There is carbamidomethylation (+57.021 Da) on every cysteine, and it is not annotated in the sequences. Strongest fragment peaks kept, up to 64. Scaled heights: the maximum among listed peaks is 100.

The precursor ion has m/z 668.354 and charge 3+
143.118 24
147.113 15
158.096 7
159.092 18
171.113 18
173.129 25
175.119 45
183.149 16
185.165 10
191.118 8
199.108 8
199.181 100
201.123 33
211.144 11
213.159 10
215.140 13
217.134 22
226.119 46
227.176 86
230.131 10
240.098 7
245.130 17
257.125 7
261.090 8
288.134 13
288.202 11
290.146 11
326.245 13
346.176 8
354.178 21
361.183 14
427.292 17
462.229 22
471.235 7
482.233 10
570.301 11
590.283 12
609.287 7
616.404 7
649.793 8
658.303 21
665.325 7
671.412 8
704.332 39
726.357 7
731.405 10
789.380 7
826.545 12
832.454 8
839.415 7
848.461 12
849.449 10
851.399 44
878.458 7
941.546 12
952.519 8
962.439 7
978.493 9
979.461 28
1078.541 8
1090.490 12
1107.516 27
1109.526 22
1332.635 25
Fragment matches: 175.119 [y1]; 290.146 [y2]; 361.183 [y3]; 462.229 [y4]; 704.332 [y6]; 851.399 [y7]; 979.461 [y8]; 1107.516 [y9]; 1332.635 [y11]; 227.176 [b2]; 326.245 [b3]; 427.292 [b4]; 671.412 [b6]; 962.439 [y8-NH3]; 1090.490 [y9-NH3]; 609.287 [y10-H2O^2]; 658.303 [y11-NH3^2]; 199.181 [a2]; 171.113 [internal-TP-CO]; 173.129 [internal-VT-CO]; 185.165 [internal-LV-CO]; 199.108 [internal-TP]; 201.123 [internal-VT]; 213.159 [internal-LV]; 217.134 [internal-PF-CO]; 226.119 [internal-PQ]; 245.130 [internal-PF]; 257.125 [internal-QQ]; 346.176 [internal-TPF]; 354.178 [internal-PQQ]; 482.233 [internal-PQQQ]; 726.357 [internal-PFPQQQ]
Putative peptide: LLVTPFPQQQFNQTADR, good
Mods: none
Calculated mass: 2002.0272 Da
Explained intensity: 69%
Bonds covered: 12 of 16
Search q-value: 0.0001
Protein match: Cytochrome c (MXAN_5402, Q1D1C4)
Order taken from the database: P5-F6, P7-Q8, N12-Q13

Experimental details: Material from Myxococcus xanthus DK 1622 was analysed. Proteolysis: trypsin. Instrument: Q Exactive.